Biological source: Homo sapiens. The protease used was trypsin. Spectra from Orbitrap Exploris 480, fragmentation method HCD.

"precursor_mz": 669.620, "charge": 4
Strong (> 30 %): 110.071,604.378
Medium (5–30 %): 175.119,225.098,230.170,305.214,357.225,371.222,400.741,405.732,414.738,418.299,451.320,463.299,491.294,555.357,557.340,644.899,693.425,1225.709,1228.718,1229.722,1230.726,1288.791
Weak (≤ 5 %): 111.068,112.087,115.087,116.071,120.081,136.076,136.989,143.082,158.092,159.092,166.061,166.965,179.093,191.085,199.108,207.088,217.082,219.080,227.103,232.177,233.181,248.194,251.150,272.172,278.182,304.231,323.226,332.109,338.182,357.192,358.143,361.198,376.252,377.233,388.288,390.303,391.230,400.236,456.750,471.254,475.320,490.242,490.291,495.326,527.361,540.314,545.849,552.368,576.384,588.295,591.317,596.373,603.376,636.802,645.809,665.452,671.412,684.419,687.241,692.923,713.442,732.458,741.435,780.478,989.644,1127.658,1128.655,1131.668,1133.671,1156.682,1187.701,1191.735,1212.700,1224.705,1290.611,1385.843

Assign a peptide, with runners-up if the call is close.
[TMTpro]-WLHSMTDDPPTTK[TMTpro]PLTAR (0.99)

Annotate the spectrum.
{"H immonium": 110.071, "b2": 604.378, "y10++": 693.425, "b1": 491.294, "b4++": 414.738, "y9++": 644.899, "y5": 557.340, "b3++": 371.222, "b4-H2O++": 405.732, "y1": 175.119, "cleaved tag": 305.214, "a1": 463.299, "y9": 1288.791, "int(HS)": 225.098, "b8++": 645.809, "a2": 576.384, "y10": 1385.843, "b3": 741.435, "int(TDD)": 332.109, "int(SM-CO)": 191.085, "W immonium": 159.092, "int(SM)": 219.080, "a3": 713.442, "b7++": 588.295, "int(LH)": 251.150, "y8++": 596.373, "b8-H2O++": 636.802, "int(PT)": 199.108, "y1-NH3": 158.092, "y10-H2O++": 684.419, "y7++": 545.849, "int(TD)": 217.082, "int(LHS)": 338.182, "y8": 1191.735, "y6++": 495.326, "b5-H2O++": 471.254, "int(HS-H2O)": 207.088, "y5-NH3": 540.314, "int(PTTK[TMTpro])": 732.458, "R-NH3 immonium": 112.087, "b8": 1290.611, "y6": 989.644}